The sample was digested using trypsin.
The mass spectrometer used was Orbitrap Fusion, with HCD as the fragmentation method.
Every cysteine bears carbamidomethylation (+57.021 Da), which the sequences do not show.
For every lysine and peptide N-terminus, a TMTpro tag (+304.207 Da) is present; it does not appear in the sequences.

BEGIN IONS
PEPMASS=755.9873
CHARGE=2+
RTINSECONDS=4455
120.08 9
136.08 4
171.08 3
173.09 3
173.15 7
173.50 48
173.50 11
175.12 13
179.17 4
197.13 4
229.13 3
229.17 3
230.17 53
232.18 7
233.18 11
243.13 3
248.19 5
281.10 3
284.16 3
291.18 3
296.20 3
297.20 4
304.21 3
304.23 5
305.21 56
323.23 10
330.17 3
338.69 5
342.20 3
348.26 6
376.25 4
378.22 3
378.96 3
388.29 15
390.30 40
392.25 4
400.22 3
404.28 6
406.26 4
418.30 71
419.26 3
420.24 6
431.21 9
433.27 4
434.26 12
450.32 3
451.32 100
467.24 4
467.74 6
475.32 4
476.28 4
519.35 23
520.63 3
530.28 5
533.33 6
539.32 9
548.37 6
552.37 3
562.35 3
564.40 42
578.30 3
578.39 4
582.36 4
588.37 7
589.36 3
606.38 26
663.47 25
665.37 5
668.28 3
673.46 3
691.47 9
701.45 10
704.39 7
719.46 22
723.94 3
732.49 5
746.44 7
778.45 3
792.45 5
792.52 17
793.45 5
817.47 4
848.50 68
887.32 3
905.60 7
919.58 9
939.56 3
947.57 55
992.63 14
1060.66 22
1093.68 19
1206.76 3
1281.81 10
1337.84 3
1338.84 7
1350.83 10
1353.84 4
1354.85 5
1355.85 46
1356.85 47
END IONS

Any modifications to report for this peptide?
No modifications to list.

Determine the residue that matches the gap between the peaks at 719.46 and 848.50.
The separation is 129.04, consistent with glutamate (E) at residue mass 129.04.

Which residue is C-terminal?
Lysine, i.e. K.

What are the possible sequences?
ITSLEVIK (prob. 99%)

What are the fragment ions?
451.32 y1 +K | 564.40 y2 +I | 663.47 y3 +V | 792.52 y4 +E | 905.60 y5 +L | 992.63 y6 +S | 1093.68 y7 +T | 418.30 b1 +I | 519.35 b2 +T | 606.38 b3 +S | 719.46 b4 +L | 848.50 b5 +E | 947.57 b6 +V | 1060.66 b7 +I | 588.37 b3-H2O | 701.45 b4-H2O | 390.30 a1 | 578.39 a3 | 691.47 a4 | 919.58 a6 | 243.13 internal LE | 330.17 internal SLE | 342.20 internal LEV | 431.21 internal TSLE | 305.21 whole tag

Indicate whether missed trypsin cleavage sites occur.
No missed sites.

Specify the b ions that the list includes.
b1, b2, b3, b4, b5, b6 and b7.

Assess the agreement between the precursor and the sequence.
m/z calculated: 755.9886. Resulting error: -1.8 ppm.